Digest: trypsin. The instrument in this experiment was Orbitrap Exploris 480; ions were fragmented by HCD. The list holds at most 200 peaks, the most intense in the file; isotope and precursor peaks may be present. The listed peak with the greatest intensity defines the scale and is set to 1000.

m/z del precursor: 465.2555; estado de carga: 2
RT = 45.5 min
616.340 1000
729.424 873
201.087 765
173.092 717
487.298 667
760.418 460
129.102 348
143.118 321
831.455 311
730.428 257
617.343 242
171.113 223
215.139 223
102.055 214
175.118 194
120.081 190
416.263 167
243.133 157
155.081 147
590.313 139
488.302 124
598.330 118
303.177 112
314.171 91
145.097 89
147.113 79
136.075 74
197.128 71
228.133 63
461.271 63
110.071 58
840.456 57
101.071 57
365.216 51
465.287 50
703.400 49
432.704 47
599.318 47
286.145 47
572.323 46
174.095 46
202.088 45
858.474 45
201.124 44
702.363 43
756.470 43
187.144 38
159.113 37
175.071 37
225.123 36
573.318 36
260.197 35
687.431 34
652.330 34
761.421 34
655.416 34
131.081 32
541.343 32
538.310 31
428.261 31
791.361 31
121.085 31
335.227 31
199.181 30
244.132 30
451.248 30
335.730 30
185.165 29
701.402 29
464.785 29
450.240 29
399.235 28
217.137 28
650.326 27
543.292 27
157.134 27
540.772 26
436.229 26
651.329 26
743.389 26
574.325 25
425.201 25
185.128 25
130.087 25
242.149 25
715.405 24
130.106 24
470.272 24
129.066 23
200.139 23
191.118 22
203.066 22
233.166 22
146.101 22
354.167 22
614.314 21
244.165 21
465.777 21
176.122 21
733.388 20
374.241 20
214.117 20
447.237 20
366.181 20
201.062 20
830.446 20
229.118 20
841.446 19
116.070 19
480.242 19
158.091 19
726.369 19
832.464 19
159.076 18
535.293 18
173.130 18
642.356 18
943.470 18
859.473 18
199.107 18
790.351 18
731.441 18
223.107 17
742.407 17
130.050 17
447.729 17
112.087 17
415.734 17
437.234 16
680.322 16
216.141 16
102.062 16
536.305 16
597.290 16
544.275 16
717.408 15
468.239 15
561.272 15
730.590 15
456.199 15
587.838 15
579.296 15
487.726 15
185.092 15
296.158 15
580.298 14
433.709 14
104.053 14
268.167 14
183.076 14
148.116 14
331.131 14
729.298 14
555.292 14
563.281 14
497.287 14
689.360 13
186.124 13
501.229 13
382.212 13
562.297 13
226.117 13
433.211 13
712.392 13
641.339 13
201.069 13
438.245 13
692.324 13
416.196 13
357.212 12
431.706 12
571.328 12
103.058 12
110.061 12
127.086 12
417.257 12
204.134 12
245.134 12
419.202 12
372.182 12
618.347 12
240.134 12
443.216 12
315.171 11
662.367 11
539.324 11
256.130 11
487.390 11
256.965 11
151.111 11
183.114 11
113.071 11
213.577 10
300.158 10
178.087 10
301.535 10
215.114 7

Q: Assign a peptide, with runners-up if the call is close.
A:
  AEIEALQR, almost certain, 99%

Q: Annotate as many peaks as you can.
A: y1 = 175.118, y2 = 303.177, y3 = 416.263, y4 = 487.298, y5 = 616.340, y6 = 729.424, y6^2 = 365.216, y7 = 858.474, b2 = 201.087, b3 = 314.171, b4 = 443.216, y1-NH3 = 158.091, y3-NH3 = 399.235, y4-NH3 = 470.272, y5-H2O = 598.330, y5-NH3 = 599.318, y5-NH3^2 = 300.158, y6-NH3 = 712.392, y7-H2O = 840.456, y7-NH3 = 841.446, b2-H2O = 183.076, b3-H2O = 296.158, b4-H2O = 425.201, a2 = 173.092, int. AL-CO = 157.134, int. AL = 185.128, int. EI-CO = 215.139, int. EI-H2O = 225.123, int. LQ = 242.149, int. EI = 243.133, Q immonium = 101.071, E immonium = 102.055, R-NH3 immonium = 112.087, E immonium 13C = 103.058, a2 13C = 174.095, y1 13C = 176.122, b2 13C = 202.088, int. EI-CO 13C = 216.141, b3 13C = 315.171, y4 13C = 488.302, y5 13C = 617.343, y5 13C2 = 618.347, y6 13C = 730.428, y7 13C = 859.473
Probable co-eluting peptide: VAGLESNIK, charge 2, m/z 465.77; its peaks: y1 = 147.113, b2 = 171.113, b3 = 228.133, y2 = 260.197, y3 = 374.241, y4 = 461.271, y5 = 590.313, y6 = 703.400, y7 = 760.418, y8 = 831.455